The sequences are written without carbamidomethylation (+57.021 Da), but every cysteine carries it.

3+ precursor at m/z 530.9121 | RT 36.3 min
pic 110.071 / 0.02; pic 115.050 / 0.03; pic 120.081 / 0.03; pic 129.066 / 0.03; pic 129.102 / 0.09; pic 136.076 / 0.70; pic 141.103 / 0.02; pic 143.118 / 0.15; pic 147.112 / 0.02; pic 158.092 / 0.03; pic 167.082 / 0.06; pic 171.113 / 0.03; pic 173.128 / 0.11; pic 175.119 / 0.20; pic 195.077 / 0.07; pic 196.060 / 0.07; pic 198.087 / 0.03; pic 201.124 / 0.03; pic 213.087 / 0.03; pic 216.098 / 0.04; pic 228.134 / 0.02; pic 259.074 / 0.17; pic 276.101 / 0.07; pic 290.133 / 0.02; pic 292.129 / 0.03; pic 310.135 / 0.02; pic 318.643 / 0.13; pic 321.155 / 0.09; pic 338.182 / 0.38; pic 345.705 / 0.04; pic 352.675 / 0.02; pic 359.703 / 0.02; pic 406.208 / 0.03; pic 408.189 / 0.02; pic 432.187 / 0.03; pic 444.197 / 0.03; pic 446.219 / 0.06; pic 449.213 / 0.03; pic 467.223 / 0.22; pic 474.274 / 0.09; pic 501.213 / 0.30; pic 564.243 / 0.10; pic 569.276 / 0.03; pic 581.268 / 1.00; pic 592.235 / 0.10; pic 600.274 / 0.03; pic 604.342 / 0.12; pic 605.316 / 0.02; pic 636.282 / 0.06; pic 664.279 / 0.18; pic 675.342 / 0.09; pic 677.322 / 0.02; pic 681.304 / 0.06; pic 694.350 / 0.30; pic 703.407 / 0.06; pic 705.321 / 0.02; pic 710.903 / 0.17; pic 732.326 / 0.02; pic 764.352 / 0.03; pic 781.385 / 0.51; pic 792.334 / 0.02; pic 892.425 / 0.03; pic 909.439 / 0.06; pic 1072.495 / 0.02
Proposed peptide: EM[Oxidation]K[GG]YQSLNEYR [0.99]
Mods: oxidation on M2 and a diglycine remnant of ubiquitin on K3
Elemental formula: C67H103N19O24S
Monoisotopic mass: 1589.7144 Da
Precursor error: +0.0 ppm
Matched intensity: 72%
Bond coverage: 8 of 10
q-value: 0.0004
Protein match: Prostaglandin G/H synthase 2 (Ptgs2, Q05769)
Residues: 443-453
Organism: Mus musculus
Precursor neutral mass: 1589.714 Da
Fragment ions:
175.119  y1
338.182  y2
467.223  y3
581.268  y4
694.350  y5
781.385  y6
909.439  y7
1072.495  y8
158.092  y1-NH3
321.155  y2-NH3
449.213  y3-H2O
564.243  y4-NH3
677.322  y5-NH3
764.352  y6-NH3
446.219  y7-H2O(2+)
213.087  b2-CH4SO
259.074  b2-H2O
501.213  b3-H2O
664.279  b4-H2O
792.334  b5-H2O
173.128  int SL-CO
198.087  int QS-H2O
201.124  int SL
216.098  int QS
228.134  int LN
292.129  int YQ
406.208  int K[GG]Y
681.304  int M[Oxidation]K[GG]YQ
136.076  imm Y

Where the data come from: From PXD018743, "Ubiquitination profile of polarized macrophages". The analysed material came from Mus musculus. The sample: material: macrophages; treatment: lipopolysaccharide; extract: K-ε-GG ubiquitin remnant peptide enrichment. The enzyme used for digestion was trypsin. Fragmentation was carried out by HCD, with Q Exactive as the instrument.